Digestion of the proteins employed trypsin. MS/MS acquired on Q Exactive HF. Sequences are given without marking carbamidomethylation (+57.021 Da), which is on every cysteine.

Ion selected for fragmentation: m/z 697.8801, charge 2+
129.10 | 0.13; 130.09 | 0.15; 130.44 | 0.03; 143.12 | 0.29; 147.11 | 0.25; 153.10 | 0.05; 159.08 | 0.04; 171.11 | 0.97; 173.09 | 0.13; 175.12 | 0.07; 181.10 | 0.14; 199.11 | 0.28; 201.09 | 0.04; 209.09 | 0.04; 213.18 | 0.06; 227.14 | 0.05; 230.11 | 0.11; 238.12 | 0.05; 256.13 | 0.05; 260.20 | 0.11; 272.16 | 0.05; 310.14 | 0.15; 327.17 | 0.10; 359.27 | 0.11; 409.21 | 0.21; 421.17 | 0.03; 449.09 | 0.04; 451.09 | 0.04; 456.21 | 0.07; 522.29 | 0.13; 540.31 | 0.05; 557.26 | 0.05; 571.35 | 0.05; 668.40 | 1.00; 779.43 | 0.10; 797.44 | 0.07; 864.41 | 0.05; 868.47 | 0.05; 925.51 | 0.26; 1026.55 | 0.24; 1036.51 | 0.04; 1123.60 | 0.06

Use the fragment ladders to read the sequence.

The precursor sits at m/z 697.8801 with charge 2+, so the neutral mass is 1393.746 Da.

y ions in order from the C-terminus, measured from water plus a proton (19.018):
y1 147.11: +128.09 = K
y2 260.20: +113.09 = L/I
y3 359.27: +99.07 = V
y5 571.35: +212.08 = perhaps D + P (order unknown)
y6 668.40: +97.05 = P
y7 797.44: +129.04 = E
y8 868.47: +71.03 = A
y9 925.51: +57.04 = G
y10 1026.55: +101.04 = T
y11 1123.60: +97.05 = P
What is left from the last y ion to MH+: 271.15 = an unresolved gap

b ladder, starting at 1.007 for a proton, read from the N-terminus:
b2 171.11: +170.10 = perhaps A + V, or G + L/I (order unknown)
b3 272.16: +101.05 = T

What the steps support is <gap 170.10>TPTGAEP<gap 212.08>VLK; they leave the rest open. L = Leu or Ile.

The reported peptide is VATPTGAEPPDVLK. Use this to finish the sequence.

The gap of 170.10 is VA, calculated 170.106.
The gap of 212.08 is PD, calculated 212.080.
The peptide's calculated mass is 1393.745 Da.

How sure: 99%
Ions assigned: y6 (668.40); b2 (171.11); a2 (143.12); internal TP (199.11); y9 (925.51); y1 (147.11); y10 (1026.55); internal PPDV (409.21); internal PPD (310.14); y1-NH3 (130.09); internal TP-H2O (181.10); internal PPDVL (522.29); y1-H2O (129.10); internal AT (173.09); y2 (260.20); y3 (359.27); internal TGA (230.11); internal PTGA (327.17); y7-H2O (779.43); y7 (797.44); internal PTGAE (456.21); y11 (1123.60); b3 (272.16); y5 (571.35); internal PTG-H2O (238.12); y8 (868.47); b2-H2O (153.10); internal PTG (256.13); internal TG (159.08); internal AE (201.09)